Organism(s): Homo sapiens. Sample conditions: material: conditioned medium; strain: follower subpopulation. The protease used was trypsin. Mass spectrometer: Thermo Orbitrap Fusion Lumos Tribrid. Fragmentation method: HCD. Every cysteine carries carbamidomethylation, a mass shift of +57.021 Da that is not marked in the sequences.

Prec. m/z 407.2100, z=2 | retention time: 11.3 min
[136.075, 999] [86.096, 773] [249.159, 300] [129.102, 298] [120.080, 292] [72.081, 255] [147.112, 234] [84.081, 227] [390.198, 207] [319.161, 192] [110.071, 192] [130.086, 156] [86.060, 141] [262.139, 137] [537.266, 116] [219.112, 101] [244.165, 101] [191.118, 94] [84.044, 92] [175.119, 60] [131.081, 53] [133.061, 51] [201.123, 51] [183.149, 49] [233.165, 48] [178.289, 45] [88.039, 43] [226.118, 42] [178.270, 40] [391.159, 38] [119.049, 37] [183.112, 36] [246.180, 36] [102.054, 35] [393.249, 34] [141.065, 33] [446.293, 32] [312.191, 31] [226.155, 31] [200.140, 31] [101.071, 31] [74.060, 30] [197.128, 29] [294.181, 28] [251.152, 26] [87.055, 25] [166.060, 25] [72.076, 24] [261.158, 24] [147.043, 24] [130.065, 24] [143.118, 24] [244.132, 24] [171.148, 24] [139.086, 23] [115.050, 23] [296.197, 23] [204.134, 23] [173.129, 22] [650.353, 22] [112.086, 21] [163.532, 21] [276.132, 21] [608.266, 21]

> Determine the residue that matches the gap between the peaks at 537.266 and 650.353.
Gap of 113.087 observed, consistent with residue mass 113.084 for leucine or isoleucine (L/I).

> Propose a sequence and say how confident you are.
YIFAGDK (99%)

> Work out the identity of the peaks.
y(1) 147.112, y(2) 262.139, y(3) 319.161, y(4) 390.198, y(5) 537.266, y(6) 650.353, y(1)-18 129.102, y(1)-17 130.086, y(2)-18 244.132, a(2) 249.159, internal FA-28 191.118, internal FA 219.112, internal IF-28 233.165, internal IF 261.158, internal FAG 276.132, internal FAGD 391.159, imm. K-17 84.081, imm. L/I 86.096, imm. D 88.039, imm. F 120.080, imm. Y 136.075

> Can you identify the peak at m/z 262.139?
That peak, m/z 262.139, is y(2): the last 2 residues (DK), charge 1+.